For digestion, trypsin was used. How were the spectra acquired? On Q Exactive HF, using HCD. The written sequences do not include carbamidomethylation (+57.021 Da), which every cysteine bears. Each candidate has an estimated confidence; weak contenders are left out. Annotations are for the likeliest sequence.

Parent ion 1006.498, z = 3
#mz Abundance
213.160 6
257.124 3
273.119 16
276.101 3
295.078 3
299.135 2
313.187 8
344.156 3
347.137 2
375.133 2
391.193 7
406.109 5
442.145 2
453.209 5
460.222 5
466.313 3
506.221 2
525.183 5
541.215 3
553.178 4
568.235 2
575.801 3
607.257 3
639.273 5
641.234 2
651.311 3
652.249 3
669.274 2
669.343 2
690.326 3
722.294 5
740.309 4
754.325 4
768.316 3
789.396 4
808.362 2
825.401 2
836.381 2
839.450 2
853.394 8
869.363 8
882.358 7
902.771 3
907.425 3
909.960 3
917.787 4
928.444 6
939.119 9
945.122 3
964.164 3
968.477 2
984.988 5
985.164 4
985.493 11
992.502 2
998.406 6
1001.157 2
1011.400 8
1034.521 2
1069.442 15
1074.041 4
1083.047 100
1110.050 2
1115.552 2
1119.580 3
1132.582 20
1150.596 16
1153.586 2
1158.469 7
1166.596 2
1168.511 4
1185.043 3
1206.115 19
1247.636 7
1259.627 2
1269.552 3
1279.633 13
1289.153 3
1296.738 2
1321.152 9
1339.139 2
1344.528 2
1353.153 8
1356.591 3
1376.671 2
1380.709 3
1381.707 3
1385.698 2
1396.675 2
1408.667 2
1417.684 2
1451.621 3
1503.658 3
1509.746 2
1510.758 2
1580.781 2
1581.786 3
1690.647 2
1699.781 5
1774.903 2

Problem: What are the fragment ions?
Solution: 391.193: y3; 506.221: y4; 722.294: y6; 869.363: y7; 998.406: y8; 1069.442: y9; 1168.511: y10; 1269.552: y11; 1356.591: y12; 1503.658: y13; 1699.781: y15; 928.444: y16^2; 984.988: y17^2; 1034.521: y18^2; 1083.047: y19^2; 1132.582: y20^2; 1206.115: y21^2; 1279.633: y22^2; 1353.153: y23^2; 945.122: y24^3; 313.187: b3; 460.222: b4; 607.257: b5; 754.325: b6; 853.394: b7; 1074.041: y19-18^2; 1321.152: y23-64^2; 1408.667: y24-17^2; 690.326: b6-64; 789.396: b7-64; 1247.636: b22-18^2; 825.401: a7; 985.164: parent-64^3; 213.160: int. VL; 276.101: int. QM[Oxidation]; 295.078: int. M[Oxidation]M[Oxidation]; 347.137: int. AQM[Oxidation]; 442.145: int. M[Oxidation]M[Oxidation]F; 466.313: int. PVLR; 541.215: int. M[Oxidation]M[Oxidation]FV; 985.493: parent-64^3 M+1

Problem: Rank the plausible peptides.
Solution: IAQM[Oxidation]M[Oxidation]FVPVLRPVFSTVAEFSEDSER
Confidence in the match: secure